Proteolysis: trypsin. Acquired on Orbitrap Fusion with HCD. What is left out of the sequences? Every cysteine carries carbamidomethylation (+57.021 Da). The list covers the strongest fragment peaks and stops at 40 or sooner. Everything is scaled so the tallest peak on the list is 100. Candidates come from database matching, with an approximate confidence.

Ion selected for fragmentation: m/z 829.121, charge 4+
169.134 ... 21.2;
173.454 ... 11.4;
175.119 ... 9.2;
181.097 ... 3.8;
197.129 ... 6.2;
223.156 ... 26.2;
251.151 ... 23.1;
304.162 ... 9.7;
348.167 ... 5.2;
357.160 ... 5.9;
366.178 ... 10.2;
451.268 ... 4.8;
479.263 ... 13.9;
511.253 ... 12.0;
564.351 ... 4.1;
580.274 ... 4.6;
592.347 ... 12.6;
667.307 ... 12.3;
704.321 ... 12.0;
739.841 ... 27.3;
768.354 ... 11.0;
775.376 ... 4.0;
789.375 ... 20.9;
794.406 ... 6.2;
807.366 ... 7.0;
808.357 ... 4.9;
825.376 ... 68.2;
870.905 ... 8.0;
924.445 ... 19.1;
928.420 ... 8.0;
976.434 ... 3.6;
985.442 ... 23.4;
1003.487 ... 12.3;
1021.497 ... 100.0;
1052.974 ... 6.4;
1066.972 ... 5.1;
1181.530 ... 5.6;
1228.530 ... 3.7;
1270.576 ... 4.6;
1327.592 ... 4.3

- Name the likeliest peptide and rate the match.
  HIDLLSDQTSCHAVYDGGYCPVGTSFEER - 99%

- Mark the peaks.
  169.13 int(PV-CO) | 175.12 y_1 | 197.13 int(PV) | 223.16 a_2 | 251.15 b_2 | 304.16 y_2 | 348.17 b_3-H2O | 357.16 int(CPV) | 366.18 b_3 | 451.27 a_4 | 479.26 b_4 | 511.25 y_9 2+ | 564.35 a_5 | 580.27 y_4 | 592.35 b_5 | 667.31 y_5 | 704.32 b_12 2+ | 739.84 b_13 2+ | 768.35 y_6 | 789.38 b_14 2+ | 794.41 b_7 | 807.37 y_7-H2O | 825.38 y_7 | 870.91 b_15 2+ | 924.45 y_8 | 928.42 b_16 2+ | 976.43 b_18-H2O 2+ | 985.44 b_18 2+ | 1003.49 y_9-H2O | 1021.50 y_9 | 1066.97 b_19 2+ | 1181.53 y_10 | 1270.58 b_11

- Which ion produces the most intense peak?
  The peak at m/z 1021.497 is y_9: the last 9 residues (PVGTSFEER), charge 1+.

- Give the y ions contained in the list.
  y1, y2, y4, y5, y6, y7, y8, y9 and y10.